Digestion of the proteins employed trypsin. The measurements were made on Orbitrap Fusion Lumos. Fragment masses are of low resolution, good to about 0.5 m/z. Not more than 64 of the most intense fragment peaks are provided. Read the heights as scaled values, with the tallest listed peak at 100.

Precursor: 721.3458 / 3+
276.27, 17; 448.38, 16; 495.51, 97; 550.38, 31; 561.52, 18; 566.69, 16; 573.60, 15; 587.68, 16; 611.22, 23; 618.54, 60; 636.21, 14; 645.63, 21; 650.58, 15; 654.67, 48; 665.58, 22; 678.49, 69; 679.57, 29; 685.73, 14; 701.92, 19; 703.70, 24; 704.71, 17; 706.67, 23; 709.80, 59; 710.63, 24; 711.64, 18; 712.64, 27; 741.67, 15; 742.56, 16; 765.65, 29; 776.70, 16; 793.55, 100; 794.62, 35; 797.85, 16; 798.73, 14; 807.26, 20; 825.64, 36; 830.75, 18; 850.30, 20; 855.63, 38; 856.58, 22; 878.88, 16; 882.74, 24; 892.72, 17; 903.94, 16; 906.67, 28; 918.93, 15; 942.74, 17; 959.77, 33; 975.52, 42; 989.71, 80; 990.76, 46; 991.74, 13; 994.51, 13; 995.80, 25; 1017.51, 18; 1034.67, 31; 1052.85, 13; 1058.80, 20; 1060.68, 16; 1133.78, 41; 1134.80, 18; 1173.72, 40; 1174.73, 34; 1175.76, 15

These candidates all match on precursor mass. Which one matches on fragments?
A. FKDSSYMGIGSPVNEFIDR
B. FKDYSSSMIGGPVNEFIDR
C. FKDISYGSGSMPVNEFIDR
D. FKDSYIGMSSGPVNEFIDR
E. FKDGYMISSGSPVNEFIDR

Option: E; peptide: FKDGYMISSGSPVNEFIDR. The b and y ions that match come to 15 for A, 14 for B, 15 for C, 18 for D and 22 for E.

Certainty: 0.99
Annotation:
  793.55 y(6)
  495.51 y(8)²⁺
  989.71 y(8)
  654.67 y(12)²⁺
  990.76 y(8) M+1
  1133.78 y(10)
  1173.72 b(11)
  855.63 b(7)
  794.62 y(6) M+1
  1174.73 b(11) M+1
  550.38 y(4)
  611.22 y(11)²⁺
  856.58 b(7) M+1
  645.63 y(12)-H2O²⁺
  807.26 b(15)²⁺
  1134.80 y(10) M+1
  276.27 b(2)
  892.72 y(7)
  942.74 b(8)
  587.68 b(11)²⁺
  776.70 y(14)²⁺
  742.56 b(6) or b(14)²⁺
  448.38 b(4)
  636.21 b(12)²⁺
  685.73 b(13)²⁺
  994.51 b(18)²⁺